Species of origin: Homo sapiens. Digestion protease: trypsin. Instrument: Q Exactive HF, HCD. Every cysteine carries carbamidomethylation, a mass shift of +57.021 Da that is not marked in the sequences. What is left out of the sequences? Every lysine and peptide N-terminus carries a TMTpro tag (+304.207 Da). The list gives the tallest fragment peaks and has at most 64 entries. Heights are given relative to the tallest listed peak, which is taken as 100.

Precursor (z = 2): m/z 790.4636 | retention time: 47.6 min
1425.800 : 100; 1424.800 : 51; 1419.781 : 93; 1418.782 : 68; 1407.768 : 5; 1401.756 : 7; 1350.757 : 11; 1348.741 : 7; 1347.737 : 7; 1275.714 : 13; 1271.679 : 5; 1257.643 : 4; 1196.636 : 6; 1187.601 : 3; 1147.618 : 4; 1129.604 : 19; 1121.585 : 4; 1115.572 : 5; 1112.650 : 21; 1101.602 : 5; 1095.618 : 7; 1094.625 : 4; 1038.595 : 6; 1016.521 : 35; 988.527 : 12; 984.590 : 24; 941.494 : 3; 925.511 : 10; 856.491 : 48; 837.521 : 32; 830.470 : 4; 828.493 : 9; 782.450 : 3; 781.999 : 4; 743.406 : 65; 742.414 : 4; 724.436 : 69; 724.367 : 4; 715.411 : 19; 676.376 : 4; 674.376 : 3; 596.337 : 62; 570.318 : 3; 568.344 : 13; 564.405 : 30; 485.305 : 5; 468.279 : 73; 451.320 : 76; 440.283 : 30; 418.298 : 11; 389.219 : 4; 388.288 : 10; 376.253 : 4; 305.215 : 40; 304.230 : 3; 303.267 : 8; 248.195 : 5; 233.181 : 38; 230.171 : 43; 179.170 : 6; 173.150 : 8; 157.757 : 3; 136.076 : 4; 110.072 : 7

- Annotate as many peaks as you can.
  136.076 immonium Y
305.215 intact tag
389.219 QFL internal
440.283 a1
451.320 y1
468.279 b1
564.405 y2
568.344 a2
596.337 b2
715.411 a3
724.436 y3
743.406 b3
828.493 a4
837.521 y4
856.491 b4
984.590 y5
988.527 a5
1016.521 b5
1095.618 y6-NH3
1112.650 y6
1129.604 b6

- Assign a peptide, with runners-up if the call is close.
  YQFLCLK 0.99

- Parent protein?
  Tubulin-specific chaperone E (TBCE, Q15813), residues 418 to 424.

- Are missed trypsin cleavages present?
  None were missed.